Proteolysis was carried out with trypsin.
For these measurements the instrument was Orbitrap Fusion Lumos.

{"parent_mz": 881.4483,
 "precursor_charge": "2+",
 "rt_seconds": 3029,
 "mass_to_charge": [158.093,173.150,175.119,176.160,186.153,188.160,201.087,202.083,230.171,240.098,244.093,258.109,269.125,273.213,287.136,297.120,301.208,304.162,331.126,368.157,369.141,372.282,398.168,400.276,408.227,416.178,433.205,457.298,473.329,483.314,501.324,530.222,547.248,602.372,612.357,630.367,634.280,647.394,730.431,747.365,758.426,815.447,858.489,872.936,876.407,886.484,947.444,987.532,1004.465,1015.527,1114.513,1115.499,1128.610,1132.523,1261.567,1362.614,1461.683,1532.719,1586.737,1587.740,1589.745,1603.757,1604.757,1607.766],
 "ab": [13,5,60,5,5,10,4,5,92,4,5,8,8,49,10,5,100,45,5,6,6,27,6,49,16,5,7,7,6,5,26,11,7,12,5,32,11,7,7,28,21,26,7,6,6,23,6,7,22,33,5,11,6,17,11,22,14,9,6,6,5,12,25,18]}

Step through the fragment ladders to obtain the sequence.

The neutral mass is 1760.882 Da for the 2+ precursor at m/z 881.4483.

y series, reading in from the C-terminus, initial value water plus a proton (19.018):
y1 175.119: +156.101 = R
y2 304.162: +129.043 = E
y3 433.205: +129.043 = E
y4 547.248: +114.043 = N
y5 634.280: +87.032 = S
y6 747.365: +113.085 = L/I
y7 876.407: +129.042 = E
y8 947.444: +71.037 = A
y9 1004.465: +57.021 = G
y10 1132.523: +128.058 = Q
y11 1261.567: +129.044 = E
y12 1362.614: +101.047 = T
y13 1461.683: +99.069 = V
MH+ exceeds the last y ion by 300.21, corresponding to A with the terminal +229.16

b series, read from the N-terminus, starting from a proton (1.007):
b1 301.208: +300.201 = A with the terminal +229.16
b2 400.276: +99.068 = V
b3 501.324: +101.048 = T
b4 630.367: +129.043 = E
b5 758.426: +128.059 = Q
b6 815.447: +57.021 = G
b7 886.484: +71.037 = A
b8 1015.527: +129.043 = E
b9 1128.610: +113.083 = L/I

It matches (+229.16)-AVTEQGAELSNEER, which is 1760.874 Da by calculation. Caveat: nothing in these steps tells L from I.

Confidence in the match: confident
Peak assignments: 175.12 y1, 304.16 y2, 433.21 y3, 547.25 y4, 634.28 y5, 747.37 y6, 876.41 y7, 947.44 y8, 1004.47 y9, 1132.52 y10, 1261.57 y11, 1362.61 y12, 1461.68 y13, 301.21 b1, 400.28 b2, 501.32 b3, 630.37 b4, 758.43 b5, 815.45 b6, 886.48 b7, 1015.53 b8, 1128.61 b9, 158.09 y1-NH3, 287.14 y2-NH3, 416.18 y3-NH3, 530.22 y4-NH3, 1114.51 y10-H2O, 1115.50 y10-NH3, 483.31 b3-H2O, 612.36 b4-H2O, 273.21 a1, 372.28 a2, 473.33 a3, 602.37 a4, 730.43 a5, 858.49 a7, 987.53 a8, 872.94 precursor-NH3^2, 201.09 internal AE, 202.08 internal SN, 240.10 internal EQ-H2O, 244.09 internal NE, 258.11 internal EQ, 331.13 internal SNE, 230.17 cleaved tag